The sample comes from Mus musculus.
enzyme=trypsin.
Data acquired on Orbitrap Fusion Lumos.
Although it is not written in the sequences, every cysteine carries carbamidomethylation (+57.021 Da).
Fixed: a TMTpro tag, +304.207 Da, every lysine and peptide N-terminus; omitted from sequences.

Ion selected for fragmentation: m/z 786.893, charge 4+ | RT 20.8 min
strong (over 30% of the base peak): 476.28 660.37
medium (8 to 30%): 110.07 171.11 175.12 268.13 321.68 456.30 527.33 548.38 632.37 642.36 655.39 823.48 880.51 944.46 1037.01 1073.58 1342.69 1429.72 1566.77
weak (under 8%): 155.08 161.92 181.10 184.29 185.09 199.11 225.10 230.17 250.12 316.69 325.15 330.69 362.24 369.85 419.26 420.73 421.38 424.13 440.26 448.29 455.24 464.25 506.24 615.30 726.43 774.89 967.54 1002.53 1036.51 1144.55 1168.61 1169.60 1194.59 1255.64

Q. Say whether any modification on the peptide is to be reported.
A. No modification to report.

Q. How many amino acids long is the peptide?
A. 32 residues long.

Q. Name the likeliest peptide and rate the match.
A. GGGPSPTSGAPSPSHHSSSGGSSGPAQAPALR, 99%

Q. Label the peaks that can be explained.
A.
m/z 110.07: immonium H
m/z 155.08: GP internal
m/z 171.11: PT-CO internal
m/z 175.12: y1
m/z 181.10: PT-H2O internal
m/z 185.09: PS internal
m/z 199.11: PT internal
m/z 225.10: SH internal
m/z 362.24: b1
m/z 419.26: b2
m/z 448.29: a3
m/z 456.30: y4
m/z 476.28: b3
m/z 506.24: PSPSH internal
m/z 527.33: y5
m/z 632.37: a5
m/z 642.36: b5-H2O
m/z 655.39: y6
m/z 660.37: b5
m/z 726.43: y7
m/z 774.89: y17-H2O^2
m/z 823.48: y8
m/z 880.51: y9
m/z 944.46: y20^2
m/z 967.54: y10
m/z 1002.53: b9
m/z 1036.51: y22^2
m/z 1037.01: b21-H2O^2
m/z 1073.58: b10
m/z 1168.61: y13
m/z 1194.59: y26^2
m/z 1255.64: y14
m/z 1342.69: y15
m/z 1429.72: y16
m/z 1566.77: y17

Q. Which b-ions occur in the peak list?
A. b1, b2, b3, b5, b9 and b10.